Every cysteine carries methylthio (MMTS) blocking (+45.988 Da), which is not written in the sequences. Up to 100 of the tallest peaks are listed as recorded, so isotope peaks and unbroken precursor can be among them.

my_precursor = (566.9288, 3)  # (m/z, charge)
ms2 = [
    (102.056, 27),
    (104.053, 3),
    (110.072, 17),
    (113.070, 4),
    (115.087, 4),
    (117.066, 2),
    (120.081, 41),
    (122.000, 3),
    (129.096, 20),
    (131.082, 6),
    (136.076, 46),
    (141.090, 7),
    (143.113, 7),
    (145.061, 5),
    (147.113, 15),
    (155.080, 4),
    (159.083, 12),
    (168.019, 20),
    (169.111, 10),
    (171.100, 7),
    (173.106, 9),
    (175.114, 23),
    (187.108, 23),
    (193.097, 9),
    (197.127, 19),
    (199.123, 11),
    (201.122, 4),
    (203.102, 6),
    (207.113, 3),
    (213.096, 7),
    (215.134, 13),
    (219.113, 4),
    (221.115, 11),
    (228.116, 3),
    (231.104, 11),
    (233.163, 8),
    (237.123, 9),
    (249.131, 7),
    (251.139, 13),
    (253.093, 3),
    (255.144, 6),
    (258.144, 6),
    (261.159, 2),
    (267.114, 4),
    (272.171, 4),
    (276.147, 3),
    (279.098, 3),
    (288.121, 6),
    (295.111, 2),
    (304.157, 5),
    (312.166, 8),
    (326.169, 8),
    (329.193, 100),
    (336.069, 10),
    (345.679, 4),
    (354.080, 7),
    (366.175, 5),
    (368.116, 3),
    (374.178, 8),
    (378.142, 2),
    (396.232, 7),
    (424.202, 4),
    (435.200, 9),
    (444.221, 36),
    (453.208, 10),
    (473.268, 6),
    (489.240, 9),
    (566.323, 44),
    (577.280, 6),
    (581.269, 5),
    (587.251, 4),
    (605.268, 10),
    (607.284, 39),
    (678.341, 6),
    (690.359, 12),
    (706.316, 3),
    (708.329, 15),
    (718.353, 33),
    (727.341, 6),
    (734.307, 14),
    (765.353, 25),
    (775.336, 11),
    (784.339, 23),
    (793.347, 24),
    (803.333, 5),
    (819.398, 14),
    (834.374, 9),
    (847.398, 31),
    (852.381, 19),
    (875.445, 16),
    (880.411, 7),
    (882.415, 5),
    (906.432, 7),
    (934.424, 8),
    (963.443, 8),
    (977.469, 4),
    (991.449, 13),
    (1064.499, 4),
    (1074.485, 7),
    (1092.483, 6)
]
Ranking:
  IFRDGEESGTYDGPR (0.99)
Formula: C72H107N21O27 | Matched intensity: 49% | Bond coverage: 10 of 14 | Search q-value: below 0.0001 | Precursor neutral mass: 1697.765 Da
Ion assignments:
* 102.06 = Imm-E
* 117.07 = SG-CO internal
* 120.08 = Imm-F
* 136.08 = Imm-Y
* 145.06 = SG internal
* 233.16 = a2
* 255.14 = y2-NH3
* 261.16 = b2
* 272.17 = y2
* 279.10 = YD internal
* 312.17 = y3-NH3
* 329.19 = y3
* 374.18 = y7-H2O++
* 424.20 = b7++
* 444.22 = y4
* 607.28 = y5
* 690.36 = a6
* 708.33 = y6
* 718.35 = b6
* 765.35 = y7
* 784.34 = y14-H2O++
* 793.35 = y14++
* 819.40 = a7
* 834.37 = y8-H2O
* 847.40 = b7
* 852.38 = y8
* 906.43 = a8
* 934.42 = b8
* 991.45 = b9
* 1074.49 = b10-H2O

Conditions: Derived from Gallus gallus. Sample conditions: strain: specific-pathogen-free White Leghorn; material: spleen; time: 4 days post-infection. Digestion was done with trypsin. The spectra were recorded on Q Exactive.